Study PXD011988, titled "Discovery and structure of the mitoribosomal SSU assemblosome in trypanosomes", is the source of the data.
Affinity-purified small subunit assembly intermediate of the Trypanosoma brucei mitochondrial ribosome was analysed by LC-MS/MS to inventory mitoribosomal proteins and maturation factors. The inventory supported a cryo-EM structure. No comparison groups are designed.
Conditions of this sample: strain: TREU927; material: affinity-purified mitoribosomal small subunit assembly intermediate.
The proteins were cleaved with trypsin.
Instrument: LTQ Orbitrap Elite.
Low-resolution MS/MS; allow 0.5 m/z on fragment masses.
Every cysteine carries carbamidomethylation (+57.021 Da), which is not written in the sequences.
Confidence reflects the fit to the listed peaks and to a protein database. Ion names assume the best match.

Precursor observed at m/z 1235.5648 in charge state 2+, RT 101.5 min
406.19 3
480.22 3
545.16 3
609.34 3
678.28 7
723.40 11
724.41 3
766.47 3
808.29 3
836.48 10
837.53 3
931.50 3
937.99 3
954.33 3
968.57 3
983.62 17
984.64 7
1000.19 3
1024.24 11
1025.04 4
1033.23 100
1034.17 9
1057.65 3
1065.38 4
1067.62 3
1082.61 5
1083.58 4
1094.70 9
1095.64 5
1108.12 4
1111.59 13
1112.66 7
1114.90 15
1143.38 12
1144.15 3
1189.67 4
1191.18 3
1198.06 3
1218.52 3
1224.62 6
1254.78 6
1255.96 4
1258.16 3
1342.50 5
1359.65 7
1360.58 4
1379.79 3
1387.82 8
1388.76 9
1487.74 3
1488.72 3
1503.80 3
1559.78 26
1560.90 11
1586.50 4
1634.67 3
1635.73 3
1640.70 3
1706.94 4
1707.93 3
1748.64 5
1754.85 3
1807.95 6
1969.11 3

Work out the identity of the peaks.
mz,ion
406.19,b4
480.22,y3
609.34,y4
723.40,y5
724.41,y5 M+1
836.48,y6
837.53,y6 M+1
968.57,b9
983.62,y7
1024.24,y16-H2O++
1033.23,y16++
1065.38,b10-H2O
1094.70,y8-NH3
1095.64,y8-NH3 M+1
1111.59,y8
1112.66,y8 M+1
1114.90,y17++
1143.38,y18++
1218.52,a11
1224.62,y9
1342.50,b12-NH3
1359.65,b12
1360.58,b12 M+1
1387.82,y10
1487.74,b13
1488.72,b13 M+1
1559.78,y12
1560.90,y12 M+1
1634.67,b14
1635.73,b14 M+1
1706.94,y13
1707.93,y13 M+1
1807.95,y14

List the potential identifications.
{"NAGYPCTFGDYIQFLNEWFK": 0.99}